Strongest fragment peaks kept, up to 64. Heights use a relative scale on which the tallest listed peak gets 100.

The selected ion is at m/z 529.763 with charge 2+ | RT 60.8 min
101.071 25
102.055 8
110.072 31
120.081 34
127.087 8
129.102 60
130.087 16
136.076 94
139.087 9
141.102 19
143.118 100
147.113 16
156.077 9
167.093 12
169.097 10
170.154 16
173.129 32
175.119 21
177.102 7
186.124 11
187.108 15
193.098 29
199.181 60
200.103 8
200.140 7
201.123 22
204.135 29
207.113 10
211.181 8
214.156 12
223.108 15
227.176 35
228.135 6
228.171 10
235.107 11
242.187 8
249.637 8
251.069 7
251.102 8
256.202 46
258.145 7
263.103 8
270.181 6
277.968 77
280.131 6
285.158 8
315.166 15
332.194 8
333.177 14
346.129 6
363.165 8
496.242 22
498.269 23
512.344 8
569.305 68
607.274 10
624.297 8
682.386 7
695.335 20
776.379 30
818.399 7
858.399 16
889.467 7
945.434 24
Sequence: ISYAQYE[Carbamidomethyl]K
ID confidence: 0.75
Precursor neutral mass: 1057.511 Da
Fragment matches:
101.071 25 immonium Q
102.055 8 ?
110.072 31 ?
120.081 34 ?
127.087 8 ?
129.102 60 y1-H2O
130.087 16 y1-NH3
136.076 94 immonium Y
139.087 9 ?
141.102 19 ?
143.118 100 ?
147.113 16 y1
156.077 9 ?
167.093 12 ?
169.097 10 ?
170.154 16 ?
173.129 32 a2
175.119 21 ?
177.102 7 ?
186.124 11 ?
187.108 15 ?
193.098 29 ?
199.181 60 ?
200.103 8 ?
200.140 7 ?
201.123 22 b2
204.135 29 ?
207.113 10 ?
211.181 8 ?
214.156 12 ?
223.108 15 ?
227.176 35 ?
228.135 6 ?
228.171 10 ?
235.107 11 ?
242.187 8 ?
249.637 8 ?
251.069 7 ?
251.102 8 ?
256.202 46 ?
258.145 7 ?
263.103 8 ?
270.181 6 ?
277.968 77 ?
280.131 6 ?
285.158 8 ?
315.166 15 y2-H2O
332.194 8 ?
333.177 14 y2
346.129 6 ?
363.165 8 internal YAQ
496.242 22 y3
498.269 23 ?
512.344 8 ?
569.305 68 ?
607.274 10 y4-NH3
624.297 8 y4
682.386 7 ?
695.335 20 y5
776.379 30 ?
818.399 7 ?
858.399 16 y6
889.467 7 ?
945.434 24 y7

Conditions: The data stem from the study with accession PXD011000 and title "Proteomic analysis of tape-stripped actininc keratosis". The sample was sourced from Homo sapiens. Recorded for this sample: material: skin stratum corneum (tape strip); clinical group: actinic keratosis lesion. Proteins were subjected to digestion with trypsin. Fragmentation was carried out by HCD, with Q Exactive as the instrument.